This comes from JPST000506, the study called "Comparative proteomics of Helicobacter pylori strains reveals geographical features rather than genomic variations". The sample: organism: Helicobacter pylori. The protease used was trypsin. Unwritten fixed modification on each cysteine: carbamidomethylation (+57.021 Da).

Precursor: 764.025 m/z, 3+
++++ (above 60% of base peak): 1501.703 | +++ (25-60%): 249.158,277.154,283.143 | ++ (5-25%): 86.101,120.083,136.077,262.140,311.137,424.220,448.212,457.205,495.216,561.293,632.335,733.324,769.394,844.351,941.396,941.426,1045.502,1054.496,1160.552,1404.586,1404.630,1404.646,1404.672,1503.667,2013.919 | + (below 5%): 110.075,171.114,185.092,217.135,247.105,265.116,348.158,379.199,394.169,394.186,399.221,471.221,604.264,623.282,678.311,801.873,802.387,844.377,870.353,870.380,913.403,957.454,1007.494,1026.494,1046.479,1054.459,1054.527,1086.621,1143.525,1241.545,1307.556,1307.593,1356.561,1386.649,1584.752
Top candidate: IYFYTTPPFDFEHALWDK (99%)
Calculated monoisotopic mass: 2289.0783 Da
Bond coverage: 12 of 17
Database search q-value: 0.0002
Neutral mass: 2289.053 Da
Order taken from the database: I1-Y2, Y4-T5, F9-D10, F11-E12, D17-K18
Annotation: 120.083 [imm F], 136.077 [imm Y], 247.105 [internal-YT-H2O], 249.158 [a2], 262.140 [y2], 265.116 [internal-YT], 277.154 [b2], 283.143 [internal-YF-CO], 311.137 [internal-YF], 424.220 [b3], 448.212 [y3], 457.205 [internal-PPFD], 561.293 [y4], 632.335 [y5], 769.394 [y6], 801.873 [y13++], 1045.502 [y8], 1307.593 [y10], 1386.649 [y11-H2O], 1404.646 [y11], 1501.703 [y12], 1503.667 [b12-H2O], 1584.752 [y13-H2O], 2013.919 [y16]